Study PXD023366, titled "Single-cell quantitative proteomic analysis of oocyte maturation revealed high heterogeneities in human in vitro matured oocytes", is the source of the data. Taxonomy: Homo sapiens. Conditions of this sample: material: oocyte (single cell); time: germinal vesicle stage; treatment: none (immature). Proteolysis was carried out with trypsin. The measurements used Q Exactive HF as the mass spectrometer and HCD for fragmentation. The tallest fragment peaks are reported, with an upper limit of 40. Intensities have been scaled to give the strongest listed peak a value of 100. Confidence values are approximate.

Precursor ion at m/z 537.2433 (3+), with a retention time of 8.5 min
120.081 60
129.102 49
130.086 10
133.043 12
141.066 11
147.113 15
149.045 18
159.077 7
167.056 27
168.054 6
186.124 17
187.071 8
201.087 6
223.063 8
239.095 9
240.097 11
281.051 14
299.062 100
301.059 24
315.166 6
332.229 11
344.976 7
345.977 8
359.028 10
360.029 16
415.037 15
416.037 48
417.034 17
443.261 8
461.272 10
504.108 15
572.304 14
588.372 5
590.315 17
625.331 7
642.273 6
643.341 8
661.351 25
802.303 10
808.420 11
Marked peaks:
120.08 → immonium F
129.10 → y1-H2O
130.09 → y1-NH3
133.04 → immonium C(cam)
147.11 → y1
159.08 → a2
187.07 → b2
315.17 → EGK internal
332.23 → y3
443.26 → y4-H2O
461.27 → y4
572.30 → y5-H2O
590.32 → y5
642.27 → b6
643.34 → y6-H2O
661.35 → y6
802.30 → b7
808.42 → y7
Leading candidate: ADD[Dehydrated]KETC[Carbamidomethyl]FAEEGKK, very weak; alternatively ADDKET[Dehydrated]C[Carbamidomethyl]FAEEGKK, very weak; alternatively ADDKE[Dehydrated]TC[Carbamidomethyl]FAEEGKK, very weak
Protein: Albumin (ALB, P02768); Species: Homo sapiens